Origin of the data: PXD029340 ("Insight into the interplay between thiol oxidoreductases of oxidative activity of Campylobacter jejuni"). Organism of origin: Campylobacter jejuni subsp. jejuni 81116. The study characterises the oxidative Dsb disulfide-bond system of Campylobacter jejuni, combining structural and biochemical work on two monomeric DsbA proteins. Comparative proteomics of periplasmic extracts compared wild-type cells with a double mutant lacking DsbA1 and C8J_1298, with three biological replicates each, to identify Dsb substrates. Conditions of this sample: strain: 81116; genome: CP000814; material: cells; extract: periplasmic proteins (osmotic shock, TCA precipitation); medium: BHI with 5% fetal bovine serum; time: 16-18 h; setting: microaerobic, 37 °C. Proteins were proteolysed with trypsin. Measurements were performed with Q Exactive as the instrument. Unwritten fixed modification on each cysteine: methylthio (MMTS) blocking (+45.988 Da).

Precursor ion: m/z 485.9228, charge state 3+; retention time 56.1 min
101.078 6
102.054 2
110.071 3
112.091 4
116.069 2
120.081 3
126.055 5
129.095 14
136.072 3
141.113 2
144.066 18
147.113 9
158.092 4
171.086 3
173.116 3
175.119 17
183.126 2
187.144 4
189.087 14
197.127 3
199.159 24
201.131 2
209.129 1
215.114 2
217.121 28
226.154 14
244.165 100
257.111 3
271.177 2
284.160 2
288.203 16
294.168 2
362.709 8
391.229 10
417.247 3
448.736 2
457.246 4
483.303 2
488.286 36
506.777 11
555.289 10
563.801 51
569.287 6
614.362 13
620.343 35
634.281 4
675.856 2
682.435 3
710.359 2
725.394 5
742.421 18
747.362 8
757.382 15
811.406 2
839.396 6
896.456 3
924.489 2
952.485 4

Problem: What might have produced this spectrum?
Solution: DTINVRPNEELR (confidence 99%)

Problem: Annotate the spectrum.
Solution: 102.054 = E immonium; 158.092 = y_1-NH3; 175.119 = y_1; 189.087 = a_2; 209.129 = y_3^2; 271.177 = y_2-NH3; 288.203 = y_2; 417.247 = y_3; 448.736 = y_7-NH3^2; 457.246 = y_7^2; 483.303 = internal INVR; 506.777 = y_8^2; 555.289 = y_9-NH3^2; 563.801 = y_9^2; 620.343 = y_10^2; 757.382 = y_6; 896.456 = y_7-NH3

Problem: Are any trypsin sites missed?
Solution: Zero.

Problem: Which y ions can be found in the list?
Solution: y1, y2, y3, y6, y7, y8, y9 and y10.